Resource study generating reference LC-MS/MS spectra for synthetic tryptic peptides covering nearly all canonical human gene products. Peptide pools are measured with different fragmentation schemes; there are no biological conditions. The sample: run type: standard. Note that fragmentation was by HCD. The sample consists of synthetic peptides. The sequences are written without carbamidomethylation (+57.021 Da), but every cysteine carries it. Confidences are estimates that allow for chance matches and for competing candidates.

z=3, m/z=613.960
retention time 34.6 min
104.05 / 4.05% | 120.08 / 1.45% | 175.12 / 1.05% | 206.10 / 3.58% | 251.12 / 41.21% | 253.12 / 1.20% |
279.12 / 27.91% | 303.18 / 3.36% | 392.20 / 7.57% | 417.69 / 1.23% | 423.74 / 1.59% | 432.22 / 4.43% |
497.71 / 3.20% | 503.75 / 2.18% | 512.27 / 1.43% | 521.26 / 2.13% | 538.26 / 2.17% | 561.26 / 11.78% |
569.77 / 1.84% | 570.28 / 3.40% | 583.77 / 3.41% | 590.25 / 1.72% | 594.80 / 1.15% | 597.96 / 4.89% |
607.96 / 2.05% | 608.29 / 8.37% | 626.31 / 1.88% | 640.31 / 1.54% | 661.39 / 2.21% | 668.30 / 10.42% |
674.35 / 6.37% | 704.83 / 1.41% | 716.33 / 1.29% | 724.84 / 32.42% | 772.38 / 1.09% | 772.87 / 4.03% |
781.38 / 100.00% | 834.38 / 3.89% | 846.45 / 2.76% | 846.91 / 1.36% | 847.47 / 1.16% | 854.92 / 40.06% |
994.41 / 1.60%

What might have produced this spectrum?
MFLLRGQCCLEEQR, almost certain

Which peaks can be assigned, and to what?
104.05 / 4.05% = M immonium | 120.08 / 1.45% = F immonium | 175.12 / 1.05% = y1 | 206.10 / 3.58% = ? | 251.12 / 41.21% = a2 | 253.12 / 1.20% = ? |
279.12 / 27.91% = b2 | 303.18 / 3.36% = y2 | 392.20 / 7.57% = b3 | 417.69 / 1.23% = y6^2 | 423.74 / 1.59% = b7^2 | 432.22 / 4.43% = y3 |
497.71 / 3.20% = y7^2 | 503.75 / 2.18% = b8^2 | 512.27 / 1.43% = ? | 521.26 / 2.13% = y12^3 | 538.26 / 2.17% = ? | 561.26 / 11.78% = y4 |
569.77 / 1.84% = ? | 570.28 / 3.40% = y13^3 | 583.77 / 3.41% = b9^2 | 590.25 / 1.72% = y9^2 | 594.80 / 1.15% = ? | 597.96 / 4.89% = ? |
607.96 / 2.05% = precursor-H2O^3 | 608.29 / 8.37% = precursor-NH3^3 | 626.31 / 1.88% = ? | 640.31 / 1.54% = b10^2 | 661.39 / 2.21% = b5 | 668.30 / 10.42% = y10^2 |
674.35 / 6.37% = y5 | 704.83 / 1.41% = b11^2 | 716.33 / 1.29% = y11-NH3^2 | 724.84 / 32.42% = y11^2 | 772.38 / 1.09% = y12-H2O^2 | 772.87 / 4.03% = y12-NH3^2 |
781.38 / 100.00% = y12^2 | 834.38 / 3.89% = y6 | 846.45 / 2.76% = ? | 846.91 / 1.36% = ? | 847.47 / 1.16% = ? | 854.92 / 40.06% = y13^2 |
994.41 / 1.60% = y7